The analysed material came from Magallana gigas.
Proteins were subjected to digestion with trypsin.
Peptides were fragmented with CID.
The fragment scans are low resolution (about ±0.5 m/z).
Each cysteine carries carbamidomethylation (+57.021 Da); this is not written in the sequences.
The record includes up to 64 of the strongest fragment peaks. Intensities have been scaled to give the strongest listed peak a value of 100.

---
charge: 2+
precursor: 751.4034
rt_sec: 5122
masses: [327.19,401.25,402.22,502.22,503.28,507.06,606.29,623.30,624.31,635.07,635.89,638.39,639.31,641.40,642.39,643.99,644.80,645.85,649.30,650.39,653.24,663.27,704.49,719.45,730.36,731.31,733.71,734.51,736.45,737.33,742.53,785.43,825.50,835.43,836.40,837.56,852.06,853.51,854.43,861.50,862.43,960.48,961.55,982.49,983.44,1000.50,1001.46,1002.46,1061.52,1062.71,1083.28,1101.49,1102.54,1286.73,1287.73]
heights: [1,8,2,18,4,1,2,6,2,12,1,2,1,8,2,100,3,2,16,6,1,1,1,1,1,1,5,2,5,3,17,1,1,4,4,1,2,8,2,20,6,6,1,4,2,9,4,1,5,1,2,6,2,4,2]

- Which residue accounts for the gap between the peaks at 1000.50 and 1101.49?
  Measured gap 100.99 versus residue mass 101.05: a match to threonine (T).

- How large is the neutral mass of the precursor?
  The expression (m/z − 1.00728) × 2 evaluates to 1500.792 Da.

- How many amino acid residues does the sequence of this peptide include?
  A total of 13 residues.

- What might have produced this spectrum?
    TNPQTVLVFTPER: 99%

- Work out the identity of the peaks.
  y3: 401.25
y3 isotope: 402.22
y4: 502.22
y4 isotope: 503.28
b6-H2O: 623.30
y11-H2O++: 635.07
b6: 641.40
b6 isotope: 642.39
y11++: 643.99
y5: 649.30
y5 isotope: 650.39
b7-H2O: 736.45
prec-H2O++: 742.53
b8-H2O: 835.43
b8: 853.51
b8 isotope: 854.43
y7: 861.50
y7 isotope: 862.43
y8: 960.48
y8 isotope: 961.55
b9-H2O: 982.49
b9: 1000.50
b9 isotope: 1001.46
y9: 1061.52
y9 isotope: 1062.71
b10: 1101.49
b10 isotope: 1102.54
y11: 1286.73
y11 isotope: 1287.73